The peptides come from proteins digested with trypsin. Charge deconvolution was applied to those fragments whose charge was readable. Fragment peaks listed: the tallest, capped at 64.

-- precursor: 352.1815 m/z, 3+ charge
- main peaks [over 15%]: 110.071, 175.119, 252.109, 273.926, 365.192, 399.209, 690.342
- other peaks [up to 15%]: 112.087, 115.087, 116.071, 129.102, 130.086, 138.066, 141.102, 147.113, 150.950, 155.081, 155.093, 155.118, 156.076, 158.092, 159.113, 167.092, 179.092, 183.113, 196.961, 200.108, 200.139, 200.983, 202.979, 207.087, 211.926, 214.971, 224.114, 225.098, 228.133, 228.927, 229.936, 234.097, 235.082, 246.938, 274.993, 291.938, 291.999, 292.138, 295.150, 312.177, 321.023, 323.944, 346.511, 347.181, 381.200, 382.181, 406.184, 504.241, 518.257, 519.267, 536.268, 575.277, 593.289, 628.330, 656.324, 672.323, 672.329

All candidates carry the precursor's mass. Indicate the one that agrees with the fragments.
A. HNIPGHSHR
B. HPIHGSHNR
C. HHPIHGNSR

HNIPGHSHR, candidate A. The number of matched b and y ions is 11 for A, 1 for B and 2 for C.

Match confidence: 0.99
Annotated peaks:
mz,ion
110.071,Imm-H
112.087,Imm-R-NH3
155.081,int(PG)
158.092,y1-NH3
175.119,y1
200.108,y3²⁺
200.139,int(NI-CO)
207.087,int(HS-H2O)
224.114,a2
225.098,int(HS)
228.133,int(NI)
234.097,b2-H2O
235.082,b2-NH3
252.109,b2
292.138,int(PGH)
295.150,y2-NH3
312.177,y2
347.181,b3-H2O
365.192,b3
381.200,y3-H2O
382.181,y3-NH3
399.209,y3
518.257,y4-H2O
519.267,b5
536.268,y4
575.277,y5-H2O
593.289,y5
628.330,a6
656.324,b6
672.329,y6-H2O
690.342,y6